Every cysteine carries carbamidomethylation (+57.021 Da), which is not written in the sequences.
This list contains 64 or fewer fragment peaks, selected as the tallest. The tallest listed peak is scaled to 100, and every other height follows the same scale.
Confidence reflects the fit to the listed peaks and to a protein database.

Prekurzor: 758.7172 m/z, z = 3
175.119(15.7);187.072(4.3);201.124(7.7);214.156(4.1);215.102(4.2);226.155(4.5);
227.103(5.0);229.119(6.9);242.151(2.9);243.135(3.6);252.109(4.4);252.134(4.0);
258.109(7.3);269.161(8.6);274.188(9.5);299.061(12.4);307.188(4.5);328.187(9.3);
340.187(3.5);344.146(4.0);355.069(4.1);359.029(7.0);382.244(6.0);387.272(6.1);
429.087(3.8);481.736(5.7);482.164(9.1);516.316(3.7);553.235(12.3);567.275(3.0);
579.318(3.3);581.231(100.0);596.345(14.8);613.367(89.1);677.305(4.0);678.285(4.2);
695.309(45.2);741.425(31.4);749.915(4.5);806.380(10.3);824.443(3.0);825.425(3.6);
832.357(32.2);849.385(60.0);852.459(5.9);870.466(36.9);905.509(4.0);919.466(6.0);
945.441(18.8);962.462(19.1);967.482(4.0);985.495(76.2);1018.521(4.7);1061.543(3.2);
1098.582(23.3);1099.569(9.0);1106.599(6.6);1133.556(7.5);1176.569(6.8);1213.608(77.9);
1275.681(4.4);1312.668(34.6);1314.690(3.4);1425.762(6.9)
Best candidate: HNDDVPK(carb)IVDLDEQPEIVR (0.90)
Chemical formula: C97H156N28O35
Calculated monoisotopic mass: 2273.1288 Da
Error: +0.4 ppm
Intensity explained: 82%
Backbone bonds with an ion: 16 of 18
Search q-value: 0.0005
Source protein: Biosynthetic arginine decarboxylase (speA, Q9HUX1)
Residues: 365-383
Observed mass: 2273.130 Da
Residues whose order the peaks leave open: H1-N2
Assignments: 175.119 -> y1, 201.124 -> internal DL-CO, 215.102 -> internal DV, 227.103 -> internal PE, 229.119 -> internal DL, 243.135 -> internal EI, 252.109 -> b2, 258.109 -> internal EQ, 269.161 -> internal PK(carb), 274.188 -> y2, 307.188 -> y5++, 328.187 -> internal IVD, 340.187 -> internal PEI, 344.146 -> internal DLD, 382.244 -> internal PK(carb)I, 387.272 -> y3, 481.736 -> b8++, 482.164 -> b4, 516.316 -> y4, 553.235 -> a5, 581.231 -> b5, 596.345 -> y5-NH3, 613.367 -> y5, 678.285 -> b6, 741.425 -> y6, 832.357 -> b7-NH3, 849.385 -> b7, 852.459 -> y7-H2O, 870.466 -> y7, 945.441 -> b8-NH3, 962.462 -> b8, 967.482 -> y8-H2O, 985.495 -> y8, 1061.543 -> b9, 1098.582 -> y9, 1176.569 -> b10, 1213.608 -> y10, 1312.668 -> y11, 1425.762 -> y12

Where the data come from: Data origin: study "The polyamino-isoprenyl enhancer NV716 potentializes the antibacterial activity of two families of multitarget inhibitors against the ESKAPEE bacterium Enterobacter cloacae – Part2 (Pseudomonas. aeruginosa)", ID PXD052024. The sample analysed here came from Pseudomonas aeruginosa BWHPSA046. The sample: strain: PAO1; material: total cell lysate; extract: streptavidin enrichment of desthiobiotin-clicked proteins. Digest: trypsin. MS/MS acquired on Q Exactive Plus. Fragment peaks have been charge-reduced to 1+ wherever their charge could be determined.